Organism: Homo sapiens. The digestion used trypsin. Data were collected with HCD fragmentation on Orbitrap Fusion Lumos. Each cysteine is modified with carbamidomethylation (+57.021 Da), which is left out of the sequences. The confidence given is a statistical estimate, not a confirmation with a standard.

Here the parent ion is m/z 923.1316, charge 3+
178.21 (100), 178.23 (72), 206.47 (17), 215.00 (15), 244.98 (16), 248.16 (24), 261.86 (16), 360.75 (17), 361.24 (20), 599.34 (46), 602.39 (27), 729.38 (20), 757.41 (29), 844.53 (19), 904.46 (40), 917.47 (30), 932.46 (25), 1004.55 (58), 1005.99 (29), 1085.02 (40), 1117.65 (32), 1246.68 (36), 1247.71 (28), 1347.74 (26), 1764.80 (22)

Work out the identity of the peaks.
y7 1004.55, b5 599.34, b8 904.46, y18++ 1085.02, y9 1246.68, y8 1117.65, precursor-NH3+++ 917.47, y16++ 1005.99, b7 757.41, y5 602.39, y10 1347.74, y15++ 932.46, y2 248.16, y3 361.24, y6 844.53

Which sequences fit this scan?
KEDLISAFGTDDQTEICK[+114.0429]QILTK (99%)

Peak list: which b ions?
b5, b7 and b8.

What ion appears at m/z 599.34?
Ion: b5. m/z: 599.34. Corresponds to the first 5 residues (KEDLI), charge 1+.

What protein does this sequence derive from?
Ribosome maturation protein SBDS (SBDS, Q9Y3A5), residues 68 to 90.

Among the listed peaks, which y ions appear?
y2, y3, y5, y6, y7, y8, y9, y10, y15, y16 and y18.